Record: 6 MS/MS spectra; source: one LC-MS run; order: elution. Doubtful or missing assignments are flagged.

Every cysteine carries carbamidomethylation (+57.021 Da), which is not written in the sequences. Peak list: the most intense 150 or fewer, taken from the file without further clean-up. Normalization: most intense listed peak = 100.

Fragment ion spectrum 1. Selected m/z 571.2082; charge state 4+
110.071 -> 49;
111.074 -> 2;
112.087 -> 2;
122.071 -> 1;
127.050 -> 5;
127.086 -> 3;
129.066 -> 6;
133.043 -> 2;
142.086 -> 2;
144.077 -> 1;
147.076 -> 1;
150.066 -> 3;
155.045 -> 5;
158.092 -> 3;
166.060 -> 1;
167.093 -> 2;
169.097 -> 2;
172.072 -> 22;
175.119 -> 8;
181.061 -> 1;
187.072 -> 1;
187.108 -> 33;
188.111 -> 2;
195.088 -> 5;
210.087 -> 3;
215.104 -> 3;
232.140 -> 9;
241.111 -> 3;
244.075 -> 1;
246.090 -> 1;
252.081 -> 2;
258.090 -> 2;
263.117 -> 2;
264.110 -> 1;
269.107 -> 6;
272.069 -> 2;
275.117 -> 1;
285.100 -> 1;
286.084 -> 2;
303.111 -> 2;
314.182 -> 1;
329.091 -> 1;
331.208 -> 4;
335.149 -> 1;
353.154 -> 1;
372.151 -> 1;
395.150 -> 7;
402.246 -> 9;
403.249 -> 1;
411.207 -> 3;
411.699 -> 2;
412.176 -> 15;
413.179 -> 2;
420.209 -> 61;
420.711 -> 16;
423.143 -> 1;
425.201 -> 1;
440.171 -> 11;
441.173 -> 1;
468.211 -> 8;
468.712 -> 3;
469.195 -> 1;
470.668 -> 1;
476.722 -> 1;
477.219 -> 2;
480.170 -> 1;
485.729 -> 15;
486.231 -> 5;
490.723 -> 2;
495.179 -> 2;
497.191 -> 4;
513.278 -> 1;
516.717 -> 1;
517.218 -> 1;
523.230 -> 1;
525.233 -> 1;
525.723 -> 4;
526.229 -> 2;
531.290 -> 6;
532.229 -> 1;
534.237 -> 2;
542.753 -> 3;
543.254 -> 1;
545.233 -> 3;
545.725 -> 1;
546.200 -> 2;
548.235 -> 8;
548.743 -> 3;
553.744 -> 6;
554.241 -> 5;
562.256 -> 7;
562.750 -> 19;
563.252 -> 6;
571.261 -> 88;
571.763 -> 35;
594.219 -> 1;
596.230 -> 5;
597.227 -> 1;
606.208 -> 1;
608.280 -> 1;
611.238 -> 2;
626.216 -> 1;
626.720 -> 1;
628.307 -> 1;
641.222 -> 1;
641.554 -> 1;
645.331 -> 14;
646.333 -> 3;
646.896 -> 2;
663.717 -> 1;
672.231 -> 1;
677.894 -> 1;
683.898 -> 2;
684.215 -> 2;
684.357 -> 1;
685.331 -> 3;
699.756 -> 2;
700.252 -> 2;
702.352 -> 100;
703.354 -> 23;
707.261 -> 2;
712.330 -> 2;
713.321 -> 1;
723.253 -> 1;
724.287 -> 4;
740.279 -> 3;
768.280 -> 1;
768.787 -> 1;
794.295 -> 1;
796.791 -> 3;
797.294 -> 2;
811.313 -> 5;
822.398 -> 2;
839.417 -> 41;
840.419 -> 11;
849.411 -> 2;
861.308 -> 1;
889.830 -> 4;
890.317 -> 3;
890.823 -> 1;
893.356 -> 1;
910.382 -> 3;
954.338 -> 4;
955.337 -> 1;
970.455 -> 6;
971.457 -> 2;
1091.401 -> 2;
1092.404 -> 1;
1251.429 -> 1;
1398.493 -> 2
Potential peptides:
  DVECGEGHFCHDN[Deamidated]QTCCR	very likely, 95%
PTMs: deamidation on N13; Calculated monoisotopic mass: 2280.8041 Da; Protein's organism: Homo sapiens; Stretches of unproven order: D1-V2, D12-N13
Explained peaks:
175.12	y1
335.15	y2
495.18	y3
596.23	y4
724.29	y5
954.34	y7
1091.40	y8
546.20	y8++
1251.43	y9
626.22	y9++
1398.49	y10
699.76	y10++
768.28	y11++
796.79	y12++
861.31	y13++
889.83	y14++
646.90	y15+++
215.10	b2
158.09	y1-NH3
707.26	y5-NH3
672.23	b6-H2O
187.11	a2
110.07	imm H
112.09	imm R-NH3
133.04	imm C(cam)
111.07	imm H isotope
188.11	a2 isotope
626.72	y9++ isotope
700.25	y10++ isotope
768.79	y11++ isotope
797.29	y12++ isotope
955.34	y7 isotope
1092.40	y8 isotope

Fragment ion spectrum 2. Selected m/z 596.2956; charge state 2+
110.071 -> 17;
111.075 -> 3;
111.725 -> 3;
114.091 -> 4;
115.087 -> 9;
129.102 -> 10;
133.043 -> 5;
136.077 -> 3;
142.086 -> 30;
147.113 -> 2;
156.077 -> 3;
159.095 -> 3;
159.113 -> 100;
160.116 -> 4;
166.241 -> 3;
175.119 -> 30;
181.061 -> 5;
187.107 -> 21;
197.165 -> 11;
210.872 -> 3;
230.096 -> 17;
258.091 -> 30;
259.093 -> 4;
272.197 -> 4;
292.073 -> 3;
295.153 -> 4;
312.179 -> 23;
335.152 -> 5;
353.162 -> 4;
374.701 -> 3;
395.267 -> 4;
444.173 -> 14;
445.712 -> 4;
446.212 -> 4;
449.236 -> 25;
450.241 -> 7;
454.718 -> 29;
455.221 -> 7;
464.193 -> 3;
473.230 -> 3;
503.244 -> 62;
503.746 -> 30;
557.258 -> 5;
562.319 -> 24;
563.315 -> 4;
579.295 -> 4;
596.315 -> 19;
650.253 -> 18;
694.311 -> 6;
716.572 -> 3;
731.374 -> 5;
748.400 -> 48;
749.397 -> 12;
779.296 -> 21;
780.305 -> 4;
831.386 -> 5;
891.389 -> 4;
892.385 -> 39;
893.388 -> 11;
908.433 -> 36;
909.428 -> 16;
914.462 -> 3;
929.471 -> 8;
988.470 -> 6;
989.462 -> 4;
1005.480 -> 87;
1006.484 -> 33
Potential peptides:
  SVPCWLHHR	near certain, 99%
PTMs: only the fixed ones; Calculated monoisotopic mass: 1190.5767 Da; Protein's organism: Homo sapiens; Termini: one end was not made by the enzyme; Stretches of unproven order: S1-V2
Explained peaks:
175.12	y1
312.18	y2
449.24	y3
562.32	y4
748.40	y5
374.70	y5++
908.43	y6
454.72	y6++
1005.48	y7
503.24	y7++
187.11	b2
295.15	y2-NH3
731.37	y5-NH3
159.11	a2
230.10	internal-PC-CO
258.09	internal-PC
694.31	internal-PCWLH
110.07	imm H
133.04	imm C(cam)
111.08	imm H isotope
160.12	a2 isotope
259.09	internal-PC isotope
450.24	y3 isotope
455.22	y6++ isotope
503.75	y7++ isotope
749.40	y5 isotope
909.43	y6 isotope
1006.48	y7 isotope

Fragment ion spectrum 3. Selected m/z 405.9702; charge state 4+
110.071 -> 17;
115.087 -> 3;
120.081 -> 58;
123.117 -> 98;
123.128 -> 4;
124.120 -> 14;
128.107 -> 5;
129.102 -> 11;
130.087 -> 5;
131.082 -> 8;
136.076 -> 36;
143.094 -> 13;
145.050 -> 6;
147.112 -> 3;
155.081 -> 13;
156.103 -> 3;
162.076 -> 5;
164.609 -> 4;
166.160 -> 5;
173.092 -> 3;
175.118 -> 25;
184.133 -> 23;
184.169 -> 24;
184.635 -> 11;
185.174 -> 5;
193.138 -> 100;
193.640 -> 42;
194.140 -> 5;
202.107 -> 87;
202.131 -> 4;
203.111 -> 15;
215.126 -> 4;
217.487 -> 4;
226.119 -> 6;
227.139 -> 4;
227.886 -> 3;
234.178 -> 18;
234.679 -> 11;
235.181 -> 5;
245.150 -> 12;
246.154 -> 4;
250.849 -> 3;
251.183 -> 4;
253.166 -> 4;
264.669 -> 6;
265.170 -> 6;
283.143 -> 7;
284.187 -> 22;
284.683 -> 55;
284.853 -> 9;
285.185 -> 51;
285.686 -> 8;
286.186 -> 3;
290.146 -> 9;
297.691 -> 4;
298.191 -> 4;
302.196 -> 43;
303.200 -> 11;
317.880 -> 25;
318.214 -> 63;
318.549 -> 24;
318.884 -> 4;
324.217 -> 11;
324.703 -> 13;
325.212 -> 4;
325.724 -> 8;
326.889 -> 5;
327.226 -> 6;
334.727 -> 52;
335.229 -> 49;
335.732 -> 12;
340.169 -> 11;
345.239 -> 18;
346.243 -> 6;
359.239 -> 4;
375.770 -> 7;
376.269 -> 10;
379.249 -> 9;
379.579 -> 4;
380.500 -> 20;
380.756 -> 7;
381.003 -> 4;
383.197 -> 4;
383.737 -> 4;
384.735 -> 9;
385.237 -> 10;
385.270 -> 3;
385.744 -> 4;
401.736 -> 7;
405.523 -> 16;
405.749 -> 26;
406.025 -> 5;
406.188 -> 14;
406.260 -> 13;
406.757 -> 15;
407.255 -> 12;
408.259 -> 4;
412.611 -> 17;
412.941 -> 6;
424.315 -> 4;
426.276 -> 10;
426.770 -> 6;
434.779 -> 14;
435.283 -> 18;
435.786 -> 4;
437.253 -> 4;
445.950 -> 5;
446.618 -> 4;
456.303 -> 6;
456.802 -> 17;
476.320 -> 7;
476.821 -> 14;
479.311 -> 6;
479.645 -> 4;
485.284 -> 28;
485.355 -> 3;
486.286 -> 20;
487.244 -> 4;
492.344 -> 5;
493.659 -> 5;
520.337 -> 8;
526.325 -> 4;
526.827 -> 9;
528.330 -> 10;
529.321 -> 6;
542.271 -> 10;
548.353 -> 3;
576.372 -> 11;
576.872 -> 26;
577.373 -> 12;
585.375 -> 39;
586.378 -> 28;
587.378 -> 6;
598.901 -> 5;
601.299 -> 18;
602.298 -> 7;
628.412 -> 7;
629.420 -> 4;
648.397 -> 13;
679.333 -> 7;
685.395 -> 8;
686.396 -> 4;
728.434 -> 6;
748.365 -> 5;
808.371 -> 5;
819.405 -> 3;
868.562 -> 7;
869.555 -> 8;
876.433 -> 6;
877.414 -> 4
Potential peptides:
  IRHIQPGAFDT[Dehydrated]LDR	long shot, 25%
  IRHIQPGAFD[Dehydrated]TLDR	long shot, 15%
  something unlisted	toss-up, 60%
Explained peaks, taking the likeliest candidate:
175.12	y1
290.15	y2
601.30	y5
748.37	y6
819.41	y7
876.43	y8
487.24	y9++
520.34	b4
648.40	b5
324.70	b5++
401.74	b7++
437.25	b8++
542.27	y10-H2O++
253.17	b2-NH3
728.43	b6-NH3
379.25	a3
492.34	a4
110.07	imm H
120.08	imm F
602.30	y5 isotope

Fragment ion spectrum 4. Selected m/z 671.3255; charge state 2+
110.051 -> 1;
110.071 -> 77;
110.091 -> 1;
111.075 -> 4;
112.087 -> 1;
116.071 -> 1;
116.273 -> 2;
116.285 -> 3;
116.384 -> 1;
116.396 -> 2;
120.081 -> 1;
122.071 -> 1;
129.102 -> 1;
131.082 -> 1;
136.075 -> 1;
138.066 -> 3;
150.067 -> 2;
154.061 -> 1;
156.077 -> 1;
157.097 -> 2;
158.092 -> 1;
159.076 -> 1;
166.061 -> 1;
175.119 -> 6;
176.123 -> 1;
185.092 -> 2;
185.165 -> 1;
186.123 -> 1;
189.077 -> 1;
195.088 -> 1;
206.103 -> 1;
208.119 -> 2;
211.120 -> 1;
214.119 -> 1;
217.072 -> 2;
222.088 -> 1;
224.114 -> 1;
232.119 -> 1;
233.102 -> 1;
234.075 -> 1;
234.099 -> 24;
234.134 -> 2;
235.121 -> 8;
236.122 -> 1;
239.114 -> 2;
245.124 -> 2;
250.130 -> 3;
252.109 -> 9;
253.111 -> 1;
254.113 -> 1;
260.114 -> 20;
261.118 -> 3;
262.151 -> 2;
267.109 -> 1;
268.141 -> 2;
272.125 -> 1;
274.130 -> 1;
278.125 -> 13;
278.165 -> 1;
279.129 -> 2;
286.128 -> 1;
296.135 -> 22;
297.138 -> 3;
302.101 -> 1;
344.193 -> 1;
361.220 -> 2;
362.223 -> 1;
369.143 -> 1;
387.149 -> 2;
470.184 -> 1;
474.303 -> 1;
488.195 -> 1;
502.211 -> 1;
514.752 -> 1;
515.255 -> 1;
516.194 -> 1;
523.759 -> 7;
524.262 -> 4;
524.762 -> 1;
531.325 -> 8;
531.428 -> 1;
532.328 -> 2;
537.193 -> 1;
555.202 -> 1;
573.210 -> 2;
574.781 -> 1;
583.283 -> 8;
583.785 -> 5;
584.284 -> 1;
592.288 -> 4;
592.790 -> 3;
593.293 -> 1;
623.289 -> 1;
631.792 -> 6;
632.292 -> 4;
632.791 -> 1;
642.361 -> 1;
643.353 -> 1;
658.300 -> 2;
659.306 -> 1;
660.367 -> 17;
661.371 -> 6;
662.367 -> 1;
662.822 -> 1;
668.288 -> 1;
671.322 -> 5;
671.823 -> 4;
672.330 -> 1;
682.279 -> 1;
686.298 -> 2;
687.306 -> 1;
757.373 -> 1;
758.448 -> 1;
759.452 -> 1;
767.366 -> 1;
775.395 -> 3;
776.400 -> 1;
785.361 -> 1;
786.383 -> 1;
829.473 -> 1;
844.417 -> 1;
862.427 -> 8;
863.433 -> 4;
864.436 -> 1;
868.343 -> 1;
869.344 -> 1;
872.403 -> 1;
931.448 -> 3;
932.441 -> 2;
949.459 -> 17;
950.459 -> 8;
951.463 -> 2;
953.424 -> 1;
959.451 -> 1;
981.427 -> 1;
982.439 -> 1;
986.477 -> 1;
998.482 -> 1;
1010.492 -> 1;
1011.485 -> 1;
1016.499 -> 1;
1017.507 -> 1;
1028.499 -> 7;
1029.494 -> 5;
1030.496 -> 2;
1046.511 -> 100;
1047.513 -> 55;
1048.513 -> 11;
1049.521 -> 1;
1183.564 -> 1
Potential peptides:
  GTHPSSDEGIVSR	near certain, 99%
PTMs: none; Calculated monoisotopic mass: 1340.6321 Da; Protein's organism: Homo sapiens; Termini: one end was not made by the enzyme; Stretches of unproven order: G1-T2
Explained peaks:
175.12	y1
262.15	y2
361.22	y3
474.30	y4
531.33	y5
660.37	y6
775.40	y7
862.43	y8
949.46	y9
1046.51	y10
523.76	y10++
1183.56	y11
592.29	y11++
159.08	b2
296.14	b3
682.28	b7
868.34	b9
981.43	b10
158.09	y1-NH3
245.12	y2-NH3
344.19	y3-NH3
642.36	y6-H2O
844.42	y8-H2O
931.45	y9-H2O
1028.50	y10-H2O
514.75	y10-H2O++
583.28	y11-H2O++
278.13	b3-H2O
131.08	a2
268.14	a3
671.32	prec++
157.10	internal-PS-CO
185.09	internal-PS
211.12	internal-TH-CO
235.12	internal-HP
239.11	internal-TH
254.11	internal-PSS-H2O
272.13	internal-PSS
302.10	internal-DEG
387.15	internal-PSSD
516.19	internal-PSSDE
110.07	imm H
112.09	imm R-NH3
111.08	imm H isotope
176.12	y1 isotope
236.12	internal-HP isotope
279.13	b3-H2O isotope
297.14	b3 isotope
362.22	y3 isotope
515.26	y10-H2O++ isotope
524.26	y10++ isotope
524.76	y10++ 2nd isotope
532.33	y5 isotope
583.79	y11-H2O++ isotope
584.28	y11-H2O++ 2nd isotope
592.79	y11++ isotope
593.29	y11++ 2nd isotope
661.37	y6 isotope
671.82	prec++ isotope
672.33	prec++ 2nd isotope
776.40	y7 isotope
863.43	y8 isotope
864.44	y8 2nd isotope
869.34	b9 isotope
950.46	y9 isotope
951.46	y9 2nd isotope
1029.49	y10-H2O isotope
1030.50	y10-H2O 2nd isotope
1047.51	y10 isotope
1048.51	y10 2nd isotope
1049.52	y10 3rd isotope

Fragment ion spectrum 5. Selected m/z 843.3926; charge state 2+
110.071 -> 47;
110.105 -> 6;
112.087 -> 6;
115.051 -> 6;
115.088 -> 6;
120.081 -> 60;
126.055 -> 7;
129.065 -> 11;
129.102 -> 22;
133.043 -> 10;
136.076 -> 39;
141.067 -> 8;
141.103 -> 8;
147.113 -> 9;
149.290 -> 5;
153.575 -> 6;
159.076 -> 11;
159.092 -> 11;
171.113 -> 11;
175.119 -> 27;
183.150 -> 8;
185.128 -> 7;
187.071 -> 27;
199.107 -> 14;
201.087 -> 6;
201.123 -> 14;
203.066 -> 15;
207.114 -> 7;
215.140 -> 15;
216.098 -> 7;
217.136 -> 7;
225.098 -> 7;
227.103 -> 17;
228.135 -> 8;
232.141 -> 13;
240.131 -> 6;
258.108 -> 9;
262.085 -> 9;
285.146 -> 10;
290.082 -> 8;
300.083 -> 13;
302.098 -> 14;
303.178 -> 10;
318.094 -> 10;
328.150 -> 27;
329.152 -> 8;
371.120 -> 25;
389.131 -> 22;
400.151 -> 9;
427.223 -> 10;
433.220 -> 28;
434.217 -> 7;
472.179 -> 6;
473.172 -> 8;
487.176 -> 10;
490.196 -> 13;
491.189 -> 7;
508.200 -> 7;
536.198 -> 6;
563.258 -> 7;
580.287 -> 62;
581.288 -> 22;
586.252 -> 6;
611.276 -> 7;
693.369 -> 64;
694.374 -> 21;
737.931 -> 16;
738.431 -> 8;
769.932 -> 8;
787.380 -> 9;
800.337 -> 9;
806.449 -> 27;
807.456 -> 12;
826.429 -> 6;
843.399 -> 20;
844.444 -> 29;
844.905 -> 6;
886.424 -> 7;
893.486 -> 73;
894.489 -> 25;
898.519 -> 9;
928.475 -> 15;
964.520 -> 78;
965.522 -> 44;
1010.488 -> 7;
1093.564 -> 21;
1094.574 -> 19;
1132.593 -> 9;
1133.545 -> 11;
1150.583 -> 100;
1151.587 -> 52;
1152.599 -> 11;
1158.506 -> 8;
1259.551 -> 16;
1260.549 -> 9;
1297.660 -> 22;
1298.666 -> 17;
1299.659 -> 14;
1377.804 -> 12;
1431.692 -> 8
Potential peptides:
  AN[Deamidated]DSFGEASIIFSNGR	near certain, 98%
PTMs: deamidation on N2; Calculated monoisotopic mass: 1684.7693 Da; Protein's organism: Homo sapiens; Stretches of unproven order: A1-N2, S13-N14
Explained peaks:
175.12	y1
232.14	y2
433.22	y4
580.29	y5
693.37	y6
806.45	y7
893.49	y8
964.52	y9
1093.56	y10
1150.58	y11
1297.66	y12
187.07	b2
302.10	b3
389.13	b4
536.20	b5
563.26	y5-NH3
371.12	b4-H2O
159.08	a2
508.20	a5
201.09	internal-EA
201.12	internal-SI
203.07	internal-DS
258.11	internal-GEA
300.08	internal-N[Deamidated]DS-H2O
318.09	internal-N[Deamidated]DS
112.09	imm R-NH3
120.08	imm F
581.29	y5 isotope
694.37	y6 isotope
807.46	y7 isotope
894.49	y8 isotope
965.52	y9 isotope
1094.57	y10 isotope
1151.59	y11 isotope
1152.60	y11 2nd isotope
1298.67	y12 isotope
1299.66	y12 2nd isotope

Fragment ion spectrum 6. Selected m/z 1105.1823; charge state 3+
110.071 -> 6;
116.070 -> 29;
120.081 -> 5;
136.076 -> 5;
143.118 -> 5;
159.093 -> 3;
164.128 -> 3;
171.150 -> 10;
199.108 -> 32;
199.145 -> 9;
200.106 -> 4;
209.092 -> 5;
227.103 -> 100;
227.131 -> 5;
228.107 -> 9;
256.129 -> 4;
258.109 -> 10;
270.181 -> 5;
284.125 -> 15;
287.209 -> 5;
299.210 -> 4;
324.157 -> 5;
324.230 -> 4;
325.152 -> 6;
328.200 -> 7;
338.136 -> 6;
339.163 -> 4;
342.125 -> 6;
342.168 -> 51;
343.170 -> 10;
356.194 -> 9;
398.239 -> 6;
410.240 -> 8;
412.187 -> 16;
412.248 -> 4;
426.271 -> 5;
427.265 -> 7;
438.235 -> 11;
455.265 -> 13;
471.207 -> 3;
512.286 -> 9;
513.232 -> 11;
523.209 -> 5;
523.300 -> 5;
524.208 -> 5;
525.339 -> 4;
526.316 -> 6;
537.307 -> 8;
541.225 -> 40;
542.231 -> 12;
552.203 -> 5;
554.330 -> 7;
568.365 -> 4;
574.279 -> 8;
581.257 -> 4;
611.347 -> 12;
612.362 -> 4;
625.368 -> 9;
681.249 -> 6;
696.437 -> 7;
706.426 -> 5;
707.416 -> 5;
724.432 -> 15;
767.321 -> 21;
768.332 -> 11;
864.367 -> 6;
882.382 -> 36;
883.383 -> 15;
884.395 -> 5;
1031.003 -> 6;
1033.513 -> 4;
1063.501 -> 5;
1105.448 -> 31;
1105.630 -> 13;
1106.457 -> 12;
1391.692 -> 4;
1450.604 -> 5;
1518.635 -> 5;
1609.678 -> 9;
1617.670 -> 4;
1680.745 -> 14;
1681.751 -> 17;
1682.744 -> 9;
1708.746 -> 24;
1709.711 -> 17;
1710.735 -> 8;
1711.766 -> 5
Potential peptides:
  VVAQGVGIPEDSIFTMADRGECVPGEQEPEP	very likely, 90%
PTMs: only the fixed ones; Calculated monoisotopic mass: 3312.5279 Da; Protein's organism: Homo sapiens; Termini: one end was not made by the enzyme; Stretches of unproven order: P9-V23, P24-Q27, P29-E30
Explained peaks:
116.07	y1
342.17	y3
471.21	y4
882.38	y8
199.15	b2
270.18	b3
398.24	b4
455.27	b5
554.33	b6
611.35	b7
724.43	b8
227.10	y2-H2O
324.16	y3-H2O
581.26	y5-H2O
767.32	y7-H2O
864.37	y8-H2O
438.24	b5-NH3
537.31	b6-NH3
706.43	b8-H2O
707.42	b8-NH3
171.15	a2
427.27	a5
696.44	a8
258.11	internal-EQ
284.13	internal-PGE
343.17	internal-ADR
356.19	internal-VAQG
541.23	internal-PGEQE
120.08	imm F
228.11	y2-H2O isotope
542.23	internal-PGEQE isotope
883.38	y8 isotope

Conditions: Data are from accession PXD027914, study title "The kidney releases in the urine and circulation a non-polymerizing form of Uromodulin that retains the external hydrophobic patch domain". The sample analysed here came from Homo sapiens. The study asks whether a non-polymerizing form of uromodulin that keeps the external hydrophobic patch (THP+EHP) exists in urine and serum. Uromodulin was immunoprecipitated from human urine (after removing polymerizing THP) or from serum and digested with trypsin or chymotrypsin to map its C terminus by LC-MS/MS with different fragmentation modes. Recorded for this sample: material: urine; method: Orbitrap Exploris 480, FAIMS 3 compensation voltages, 180 min gradient. Proteins were cut into peptides with trypsin. Spectra were acquired by HCD fragmentation.